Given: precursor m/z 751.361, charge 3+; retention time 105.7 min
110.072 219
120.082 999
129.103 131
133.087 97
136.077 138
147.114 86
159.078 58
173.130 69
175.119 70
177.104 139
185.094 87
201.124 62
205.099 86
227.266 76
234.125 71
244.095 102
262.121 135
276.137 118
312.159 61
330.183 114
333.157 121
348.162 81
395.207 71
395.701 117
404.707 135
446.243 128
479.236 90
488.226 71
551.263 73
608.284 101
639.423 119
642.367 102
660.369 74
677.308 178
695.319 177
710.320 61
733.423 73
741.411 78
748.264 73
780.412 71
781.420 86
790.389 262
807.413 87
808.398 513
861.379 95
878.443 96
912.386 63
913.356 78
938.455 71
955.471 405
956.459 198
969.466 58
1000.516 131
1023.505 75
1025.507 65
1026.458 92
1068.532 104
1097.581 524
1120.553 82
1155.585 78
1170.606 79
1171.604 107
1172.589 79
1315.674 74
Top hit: HNQVESIFLSAIDM(+15.99)YGHQF - secure
Mods: oxidation on M14
Explained intensity: 49%
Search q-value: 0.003
Stretches of unproven order: H1-V4, L9-S10, D13-Y15, G16-F19
Peaks accounted for:
m/z 110.072: imm. H
m/z 120.082: imm. F
m/z 136.077: imm. Y
m/z 159.078: internal-SA
m/z 173.130: internal-SI-28
m/z 201.124: internal-SI
m/z 276.137: y2-18
m/z 348.162: b6^2
m/z 395.701: b7-18^2
m/z 404.707: b7^2
m/z 479.236: b4
m/z 488.226: y4
m/z 608.284: b5
m/z 677.308: b6-18
m/z 695.319: b6
m/z 790.389: b7-18
m/z 808.398: b7
m/z 913.356: y7
m/z 938.455: b8-17
m/z 955.471: b8
m/z 1026.458: y8
m/z 1155.585: b10

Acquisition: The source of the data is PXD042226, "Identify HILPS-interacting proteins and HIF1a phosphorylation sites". organism=Homo sapiens. Conditions of this sample: material: RNA pull-down eluate; treatment: bait: biotinylated sense HILPS RNA. The digestion used trypsin. Acquired on Q Exactive with HCD.